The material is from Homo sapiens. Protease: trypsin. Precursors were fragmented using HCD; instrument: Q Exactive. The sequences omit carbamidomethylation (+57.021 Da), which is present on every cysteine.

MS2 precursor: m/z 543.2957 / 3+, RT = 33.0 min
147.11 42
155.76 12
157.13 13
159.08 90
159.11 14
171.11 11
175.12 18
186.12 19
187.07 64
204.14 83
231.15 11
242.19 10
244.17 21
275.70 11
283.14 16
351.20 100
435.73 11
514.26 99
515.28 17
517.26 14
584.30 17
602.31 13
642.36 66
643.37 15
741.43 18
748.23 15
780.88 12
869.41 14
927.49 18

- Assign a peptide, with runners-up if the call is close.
  DALKSSVDAVKYFGK - 0.99

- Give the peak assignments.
  147.11: y1 | 204.14: y2 | 351.20: y3 | 514.26: y4 | 642.36: y5 | 741.43: y6 | 927.49: y8 | 187.07: b2 | 515.28: b5 | 602.31: b6 | 186.12: y2-H2O | 584.30: b6-H2O | 159.08: a2 | 171.11: internal-AV | 242.19: internal-LK